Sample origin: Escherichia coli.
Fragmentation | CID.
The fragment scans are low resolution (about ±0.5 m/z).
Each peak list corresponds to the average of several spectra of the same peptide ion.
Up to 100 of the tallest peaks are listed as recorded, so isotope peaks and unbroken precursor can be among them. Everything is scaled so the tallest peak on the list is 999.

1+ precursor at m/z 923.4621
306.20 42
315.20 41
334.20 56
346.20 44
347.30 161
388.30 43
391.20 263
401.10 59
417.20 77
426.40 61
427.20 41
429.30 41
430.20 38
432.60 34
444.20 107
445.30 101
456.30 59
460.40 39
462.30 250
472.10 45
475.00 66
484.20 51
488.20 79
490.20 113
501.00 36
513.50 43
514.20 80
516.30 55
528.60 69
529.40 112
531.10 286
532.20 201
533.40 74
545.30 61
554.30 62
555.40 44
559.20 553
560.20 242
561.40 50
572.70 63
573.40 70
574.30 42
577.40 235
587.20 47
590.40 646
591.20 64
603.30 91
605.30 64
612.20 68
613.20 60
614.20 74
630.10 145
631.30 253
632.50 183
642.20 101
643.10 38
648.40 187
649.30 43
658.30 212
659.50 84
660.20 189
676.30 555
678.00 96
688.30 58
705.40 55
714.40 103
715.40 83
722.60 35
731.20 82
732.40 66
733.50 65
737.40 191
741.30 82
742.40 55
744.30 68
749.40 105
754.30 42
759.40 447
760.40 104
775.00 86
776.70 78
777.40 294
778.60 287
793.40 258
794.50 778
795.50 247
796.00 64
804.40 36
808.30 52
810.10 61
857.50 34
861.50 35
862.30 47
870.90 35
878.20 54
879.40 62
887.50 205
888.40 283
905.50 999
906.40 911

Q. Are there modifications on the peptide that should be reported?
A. No.

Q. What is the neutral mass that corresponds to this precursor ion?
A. Evaluating 1 × (m/z − 1.00728) gives 922.455 Da.

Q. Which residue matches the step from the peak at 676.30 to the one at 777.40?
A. The spacing of 101.10 matches threonine (T), whose residue mass is 101.05.

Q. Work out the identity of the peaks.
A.
y3 +VTK 347.30
y6 +GAD 590.40
y7 +F 737.40
b3 +WFG 391.20
b6 +ADV 676.30
b7 +T 777.40
b4-H2O 444.20
b5-H2O 559.20
b6-H2O 658.30
b7-H2O 759.40
a2 306.20
a6 648.40
a7 749.40
b4 or y4 462.30
prec-H2O 905.50
b5-H2O isotope 560.20
b7-H2O isotope 760.40

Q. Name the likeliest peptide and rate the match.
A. WFGADVTK, probability 0.99

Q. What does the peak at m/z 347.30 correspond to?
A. The ion y3 accounts for m/z 347.30: the last 3 residues (VTK), charge 1+.

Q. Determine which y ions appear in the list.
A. y3, y6 and y7.

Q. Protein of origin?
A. L-cystine-binding protein TcyJ (tcyJ, P0AEM9), residues 259 to 266.

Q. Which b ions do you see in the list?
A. b3, b6 and b7.